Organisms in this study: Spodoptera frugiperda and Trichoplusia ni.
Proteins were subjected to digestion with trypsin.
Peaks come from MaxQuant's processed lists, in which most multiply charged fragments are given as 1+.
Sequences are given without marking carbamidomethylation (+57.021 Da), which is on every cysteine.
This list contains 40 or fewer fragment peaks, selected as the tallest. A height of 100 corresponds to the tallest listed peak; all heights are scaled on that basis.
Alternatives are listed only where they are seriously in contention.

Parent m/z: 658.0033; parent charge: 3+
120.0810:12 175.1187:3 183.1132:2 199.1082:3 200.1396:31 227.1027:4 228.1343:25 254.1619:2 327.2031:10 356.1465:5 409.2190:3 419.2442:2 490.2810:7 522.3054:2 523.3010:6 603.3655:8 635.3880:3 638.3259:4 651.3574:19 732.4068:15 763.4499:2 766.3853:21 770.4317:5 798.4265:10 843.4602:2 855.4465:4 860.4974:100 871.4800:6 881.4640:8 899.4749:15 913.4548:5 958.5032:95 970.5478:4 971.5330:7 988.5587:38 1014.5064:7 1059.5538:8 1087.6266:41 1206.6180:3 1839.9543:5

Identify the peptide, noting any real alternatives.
{"DPRPTAQFTPEELAMLR": "secure"}

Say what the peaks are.
175.1187 y1 +R
419.2442 y3 +ML
490.2810 y4 +A
603.3655 y5 +L
732.4068 y6 +E
958.5032 y8 +PE
1059.5538 y9 +T
1206.6180 y10 +F
638.3259 b6
766.3853 b7 +Q
913.4548 b8 +F
1014.5064 b9 +T
1839.9543 y16-17
356.1465 internal-PEE
523.3010 internal-PRPTA
651.3574 internal-PRPTAQ
120.0810 imm F

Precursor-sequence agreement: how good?
The computed m/z is 658.0034; the error is therefore -0.2 ppm.

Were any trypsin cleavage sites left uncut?
Zero.

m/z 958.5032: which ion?
m/z 958.5032 = y8; the last 8 residues (PEELAMLR), charge 1+.